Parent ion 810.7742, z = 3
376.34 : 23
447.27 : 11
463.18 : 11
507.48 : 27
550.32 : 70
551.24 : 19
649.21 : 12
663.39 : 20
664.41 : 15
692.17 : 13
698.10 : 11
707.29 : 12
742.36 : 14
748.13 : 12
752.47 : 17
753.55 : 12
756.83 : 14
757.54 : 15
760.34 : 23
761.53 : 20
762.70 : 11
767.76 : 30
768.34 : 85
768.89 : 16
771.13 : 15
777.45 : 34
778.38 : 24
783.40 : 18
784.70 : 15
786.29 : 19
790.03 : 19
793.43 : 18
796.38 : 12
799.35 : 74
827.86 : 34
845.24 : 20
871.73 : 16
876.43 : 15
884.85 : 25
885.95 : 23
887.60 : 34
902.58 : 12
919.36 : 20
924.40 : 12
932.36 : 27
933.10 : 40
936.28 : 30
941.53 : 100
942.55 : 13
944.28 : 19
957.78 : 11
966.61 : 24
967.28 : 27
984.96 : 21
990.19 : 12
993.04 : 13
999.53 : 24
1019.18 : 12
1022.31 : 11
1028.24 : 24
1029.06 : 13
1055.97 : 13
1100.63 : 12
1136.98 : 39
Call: YK[+229.1629]FDTIADNENLNISSK[+229.1629] (very strong)
Mods: a TMT 6/10/11-plex tag on K2 and a TMT 6/10/11-plex tag on K17
Chemical formula: C102[13C]8H174N24[15N]2O35
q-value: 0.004
Source protein: Membrane protein insertase YidC (yidC, P65625)
Organism: Escherichia coli
Measured neutral mass: 2429.301 Da
Order not shown by the fragments: Y1-D4, T5-N11
Assigned peaks: 376.34 y1+, 463.18 y2+, 550.32 y3+, 663.39 y4+, 777.45 y5+, 783.40 b4+, 771.13 b11++, 827.86 b12++, 1028.24 b16++, 551.24 y3+ isotope

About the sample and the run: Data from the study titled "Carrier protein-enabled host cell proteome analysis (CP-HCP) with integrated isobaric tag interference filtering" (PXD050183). Sample organism: Escherichia coli. Sample details: strain: DH5-alpha; material: cell lysate digest; medium: LB broth. The protease used was trypsin. Data were collected with CID fragmentation on Orbitrap Fusion. Fragments were measured at unit resolution, so match them within 0.5 m/z.